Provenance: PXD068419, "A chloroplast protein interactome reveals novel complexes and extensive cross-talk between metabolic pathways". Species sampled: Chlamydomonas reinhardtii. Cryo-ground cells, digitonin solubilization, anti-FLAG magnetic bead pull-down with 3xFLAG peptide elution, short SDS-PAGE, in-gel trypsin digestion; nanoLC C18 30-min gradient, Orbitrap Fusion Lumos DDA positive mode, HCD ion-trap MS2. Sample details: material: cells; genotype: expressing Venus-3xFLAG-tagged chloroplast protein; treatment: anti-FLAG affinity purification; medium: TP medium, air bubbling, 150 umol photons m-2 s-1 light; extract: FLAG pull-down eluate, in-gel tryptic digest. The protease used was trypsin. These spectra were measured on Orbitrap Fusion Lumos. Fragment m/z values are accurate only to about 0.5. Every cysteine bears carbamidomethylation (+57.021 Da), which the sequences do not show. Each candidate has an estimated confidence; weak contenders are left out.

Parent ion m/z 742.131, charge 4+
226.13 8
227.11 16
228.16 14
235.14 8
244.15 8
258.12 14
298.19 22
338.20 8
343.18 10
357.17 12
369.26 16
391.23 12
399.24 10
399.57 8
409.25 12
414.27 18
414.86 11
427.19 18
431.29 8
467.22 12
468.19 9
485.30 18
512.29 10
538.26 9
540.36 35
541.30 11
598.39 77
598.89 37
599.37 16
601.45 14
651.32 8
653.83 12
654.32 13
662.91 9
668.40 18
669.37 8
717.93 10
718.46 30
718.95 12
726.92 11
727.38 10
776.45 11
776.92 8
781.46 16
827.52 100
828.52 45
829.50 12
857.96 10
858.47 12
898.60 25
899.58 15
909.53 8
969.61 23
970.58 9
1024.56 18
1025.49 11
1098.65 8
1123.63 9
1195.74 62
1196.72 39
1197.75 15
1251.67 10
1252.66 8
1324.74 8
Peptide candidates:
1. SGGPQIQIQDVQYVQEPEAAPEAVKQR (firm)
PTMs: none | Matched intensity: 64% | Protein match: Ocp3 (OCP3, B0F9V8) | Protein's organism: Chlamydomonas reinhardtii
Ions assigned:
m/z 399.24: a5
m/z 409.25: b5-H2O
m/z 414.27: y3-NH3 or y7++
m/z 427.19: b5
m/z 431.29: y3
m/z 485.30: y9++ or y13+++
m/z 540.36: b6
m/z 541.30: b6 13C
m/z 598.39: y11++
m/z 601.45: y5
m/z 651.32: b7-NH3
m/z 662.91: y12++
m/z 668.40: b7
m/z 669.37: b7 13C
m/z 726.92: y13++
m/z 776.45: y14++
m/z 781.46: b8
m/z 827.52: y7
m/z 828.52: y7 13C
m/z 857.96: y15++
m/z 898.60: y8
m/z 899.58: y8 13C
m/z 909.53: b9
m/z 969.61: y9
m/z 970.58: y9 13C
m/z 1024.56: b10
m/z 1025.49: b10 13C
m/z 1098.65: y10
m/z 1123.63: b11
m/z 1195.74: y11
m/z 1196.72: y11 13C
m/z 1251.67: b12
m/z 1252.66: b12 13C
m/z 1324.74: y12